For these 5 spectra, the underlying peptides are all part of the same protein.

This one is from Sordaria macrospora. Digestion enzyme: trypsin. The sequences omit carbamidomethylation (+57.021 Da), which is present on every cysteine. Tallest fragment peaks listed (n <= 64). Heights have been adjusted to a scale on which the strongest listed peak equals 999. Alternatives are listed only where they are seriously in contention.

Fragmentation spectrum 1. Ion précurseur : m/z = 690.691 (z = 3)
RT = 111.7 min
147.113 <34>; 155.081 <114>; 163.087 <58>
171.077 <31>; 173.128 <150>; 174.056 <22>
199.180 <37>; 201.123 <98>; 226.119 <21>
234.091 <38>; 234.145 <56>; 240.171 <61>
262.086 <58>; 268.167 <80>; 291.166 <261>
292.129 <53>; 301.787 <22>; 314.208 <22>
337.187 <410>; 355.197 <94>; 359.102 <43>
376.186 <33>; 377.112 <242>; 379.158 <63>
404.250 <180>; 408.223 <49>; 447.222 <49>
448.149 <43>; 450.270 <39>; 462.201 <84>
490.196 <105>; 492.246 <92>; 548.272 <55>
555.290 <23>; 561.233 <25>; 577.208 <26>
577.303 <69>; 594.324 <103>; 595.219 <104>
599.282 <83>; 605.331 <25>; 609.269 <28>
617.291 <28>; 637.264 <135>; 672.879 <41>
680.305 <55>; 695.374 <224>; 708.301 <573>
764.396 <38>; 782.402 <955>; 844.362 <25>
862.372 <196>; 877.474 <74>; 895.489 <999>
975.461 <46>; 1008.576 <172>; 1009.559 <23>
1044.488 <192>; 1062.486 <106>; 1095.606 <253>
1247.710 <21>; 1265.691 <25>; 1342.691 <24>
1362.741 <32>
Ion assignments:
y1 +K 147.113
y2 +S 234.145
y3 +G 291.166
y4 +I 404.250
y5 +W[+3.9949] 594.324
y6 +T 695.374
y7 +S 782.402
y8 +L 895.489
y9 +I 1008.576
y10 +S 1095.606
b2 +CT 262.086
b3 +D 377.112
b4 +I 490.196
b5 +F 637.264
b6 +A 708.301
b8 +PG 862.372
b9 +L 975.461
b10 +S 1062.486
y5-NH3 577.303
y7-H2O 764.396
y8-H2O 877.474
y13-H2O²⁺ 672.879
b3-H2O 359.102
b8-H2O 844.362
b10-H2O 1044.488
a2 234.091
a4 462.201
a5 609.269
a6 680.305
internal-PG 155.081
internal-LS-CO 173.128
internal-LS 201.123
internal-APG 226.119
internal-PGL 268.167
internal-TW[+3.9949] 292.129
internal-LSI 314.208
internal-PGLS 355.197
internal-DIF 376.186
internal-DIFA 447.222
internal-LSTW[+3.9949] 492.246
Sequence: CTDIFAPGLSILSTW[+3.9949]IGSK (good, 90%)

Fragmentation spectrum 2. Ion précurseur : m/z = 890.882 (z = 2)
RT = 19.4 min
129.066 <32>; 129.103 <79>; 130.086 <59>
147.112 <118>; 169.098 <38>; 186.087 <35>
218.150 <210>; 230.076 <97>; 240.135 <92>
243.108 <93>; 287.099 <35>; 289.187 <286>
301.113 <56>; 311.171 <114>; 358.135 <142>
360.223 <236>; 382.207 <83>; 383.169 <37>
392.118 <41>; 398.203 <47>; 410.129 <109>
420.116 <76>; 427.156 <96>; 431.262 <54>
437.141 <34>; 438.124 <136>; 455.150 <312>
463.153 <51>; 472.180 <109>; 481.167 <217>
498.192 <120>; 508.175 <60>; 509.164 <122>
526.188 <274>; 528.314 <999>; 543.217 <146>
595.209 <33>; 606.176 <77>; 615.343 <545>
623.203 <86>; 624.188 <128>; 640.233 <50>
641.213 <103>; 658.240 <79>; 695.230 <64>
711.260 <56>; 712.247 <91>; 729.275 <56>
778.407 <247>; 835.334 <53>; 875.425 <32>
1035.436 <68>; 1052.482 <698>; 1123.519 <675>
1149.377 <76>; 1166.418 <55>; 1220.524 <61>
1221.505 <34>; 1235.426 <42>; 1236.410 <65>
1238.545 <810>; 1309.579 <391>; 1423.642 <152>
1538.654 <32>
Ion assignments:
y1 +K 147.112
y2 +A 218.150
y3 +A 289.187
y4 +A 360.223
y5 +A 431.262
y6 +P 528.314
y7 +S 615.343
y8 +Y 778.407
y10 +CN 1052.482
y11 +A 1123.519
y12 +D 1238.545
y13 +A 1309.579
y15 +DN 1538.654
b2 +AG 129.066
b3 +N 243.108
b4 +D 358.135
b5 +N 472.180
b6 +A 543.217
b7 +D 658.240
b8 +A 729.275
b11 +CNY 1166.418
y1-H2O 129.103
y1-NH3 130.086
y9-NH3 875.425
y12-H2O 1220.524
b5-NH3 455.150
b6-NH3 526.188
b7-H2O 640.233
b7-NH3 641.213
b8-H2O 711.260
b8-NH3 712.247
b11-NH3 1149.377
b12-H2O 1235.426
b12-NH3 1236.410
internal-PA 169.098
internal-NA 186.087
internal-ND 230.076
internal-PAA 240.135
internal-GND 287.099
internal-DNA 301.113
internal-PAAA 311.171
internal-PAAAA 382.207
Sequence: AGNDNADACNYSPAAAAK (firm, 99%)

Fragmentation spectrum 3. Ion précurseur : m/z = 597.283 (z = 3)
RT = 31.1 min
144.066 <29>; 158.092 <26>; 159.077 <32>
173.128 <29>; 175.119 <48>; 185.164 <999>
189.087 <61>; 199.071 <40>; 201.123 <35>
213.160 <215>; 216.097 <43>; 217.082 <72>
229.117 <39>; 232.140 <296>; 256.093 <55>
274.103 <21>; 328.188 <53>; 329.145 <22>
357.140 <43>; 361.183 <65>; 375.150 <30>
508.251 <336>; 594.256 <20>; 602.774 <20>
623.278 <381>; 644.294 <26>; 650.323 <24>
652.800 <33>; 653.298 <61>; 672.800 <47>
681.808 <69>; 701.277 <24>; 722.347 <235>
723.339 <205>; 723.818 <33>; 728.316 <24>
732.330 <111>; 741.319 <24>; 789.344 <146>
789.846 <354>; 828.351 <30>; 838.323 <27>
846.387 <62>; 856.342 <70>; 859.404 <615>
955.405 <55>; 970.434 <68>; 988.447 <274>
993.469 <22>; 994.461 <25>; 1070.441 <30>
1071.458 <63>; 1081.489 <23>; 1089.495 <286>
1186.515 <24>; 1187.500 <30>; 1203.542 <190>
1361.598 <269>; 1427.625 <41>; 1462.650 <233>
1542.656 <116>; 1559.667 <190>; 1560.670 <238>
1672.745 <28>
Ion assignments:
y1 +R 175.119
y2 +G 232.140
y3 +E 361.183
y4 +F 508.251
y5 +D 623.278
y6 +V 722.347
y7 +H 859.404
y8 +E 988.447
y9 +T 1089.495
y10 +N 1203.542
y11²⁺ +T 652.800
y12 +G 1361.598
y13 +T 1462.650
y14²⁺ +D 789.344
b2 +VI 213.160
b3 +D 328.188
y1-NH3 158.092
y8-H2O 970.434
y10-NH3 1186.515
y12-NH3²⁺ 672.800
y14-H2O 1559.667
y15-H2O 1672.745
a2 185.164
internal-TG 159.077
internal-DT-CO 189.087
internal-DT-H2O 199.071
internal-ID-CO 201.123
internal-TN 216.097
internal-DT 217.082
internal-ID 229.117
internal-DTG-H2O 256.093
internal-DTG 274.103
internal-DTGT 375.150
y14-H2O M+1 1560.670
Sequence: VIDTGTNTEHVDFEGR (firm, 99%)

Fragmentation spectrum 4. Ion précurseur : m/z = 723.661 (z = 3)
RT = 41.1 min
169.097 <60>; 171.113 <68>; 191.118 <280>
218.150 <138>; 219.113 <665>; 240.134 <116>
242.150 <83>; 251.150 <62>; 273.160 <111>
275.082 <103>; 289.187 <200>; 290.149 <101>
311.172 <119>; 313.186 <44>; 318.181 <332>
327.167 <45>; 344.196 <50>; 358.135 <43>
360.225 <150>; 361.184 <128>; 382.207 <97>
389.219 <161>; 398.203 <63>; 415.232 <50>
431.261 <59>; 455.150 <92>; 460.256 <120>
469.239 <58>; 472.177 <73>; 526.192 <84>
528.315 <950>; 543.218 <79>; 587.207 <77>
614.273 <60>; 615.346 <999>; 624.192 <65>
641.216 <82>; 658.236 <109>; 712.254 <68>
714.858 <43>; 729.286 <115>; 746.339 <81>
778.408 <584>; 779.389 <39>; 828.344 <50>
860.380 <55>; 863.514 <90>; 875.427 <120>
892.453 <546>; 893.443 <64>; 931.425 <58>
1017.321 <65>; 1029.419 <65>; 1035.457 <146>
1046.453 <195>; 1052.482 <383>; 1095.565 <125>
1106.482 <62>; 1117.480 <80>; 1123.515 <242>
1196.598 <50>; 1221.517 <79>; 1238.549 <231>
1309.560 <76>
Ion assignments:
y2 +AK 218.150
y3 +A 289.187
y4 +A 360.225
y5 +A 431.261
y6 +P 528.315
y7 +S 615.346
y8 +Y 778.408
y9 +N 892.453
y10 +C 1052.482
y11 +A 1123.515
y12 +D 1238.549
b2 +FA 219.113
b3 +V 318.181
b4 +A 389.219
b5 +A 460.256
b8 +GND 746.339
b9 +N 860.380
b10 +A 931.425
b11 +D 1046.453
b12 +A 1117.480
y9-NH3 875.427
y10-NH3 1035.457
y11-NH3 1106.482
y12-NH3 1221.517
b11-NH3 1029.419
a2 191.118
internal-PA 169.097
internal-AV 171.113
internal-PAA 240.134
internal-AVA 242.150
internal-CN 275.082
internal-PAAA 311.172
internal-AVAA 313.186
internal-SPAA 327.167
internal-AGND 358.135
internal-PAAAA 382.207
Sequence: FAVAAGNDNADACNYSPAAAAK (firm, 99%)

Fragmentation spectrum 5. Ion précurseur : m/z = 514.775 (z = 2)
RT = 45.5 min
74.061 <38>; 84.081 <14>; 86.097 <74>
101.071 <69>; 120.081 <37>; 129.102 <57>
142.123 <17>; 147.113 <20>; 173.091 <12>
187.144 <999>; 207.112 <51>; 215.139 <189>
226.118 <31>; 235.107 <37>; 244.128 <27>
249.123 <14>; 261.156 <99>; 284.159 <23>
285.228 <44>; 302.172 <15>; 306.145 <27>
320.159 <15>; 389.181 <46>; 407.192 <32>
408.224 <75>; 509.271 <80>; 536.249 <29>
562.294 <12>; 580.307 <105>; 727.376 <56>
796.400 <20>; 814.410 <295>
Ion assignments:
y1 +K 147.113
y2 +N 261.156
y3 +F 408.224
y4 +T 509.271
y5 +A 580.307
y6 +F 727.376
y7 +S 814.410
b2 +TL 215.139
b3 +S 302.172
y1-H2O 129.102
y2-NH3 244.128
y5-H2O 562.294
y7-H2O 796.400
b3-H2O 284.159
a1 74.061
a2 187.144
internal-AT 173.091
internal-SF-CO 207.112
internal-SF 235.107
internal-TF 249.123
internal-SFA 306.145
internal-FAT 320.159
internal-SFAT 407.192
imm. K-NH3 84.081
imm. L/I 86.097
imm. F 120.081
Sequence: TLSFATFNK (firm, 99%)

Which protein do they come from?
Uncharacterized protein (SMACR_01351, A0A8S8ZR45).

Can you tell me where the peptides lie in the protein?
TLSFATFNK (165-173), VIDTGTNTEHVDFEGR (188-203), FAVAAGNDNADACNYSPAAAAK (317-338), AGNDNADACNYSPAAAAK (321-338), CTDIFAPGLSILSTWIGSK (360-378).

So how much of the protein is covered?
Residues covered: 66; residues in the protein: 532; coverage: 12%.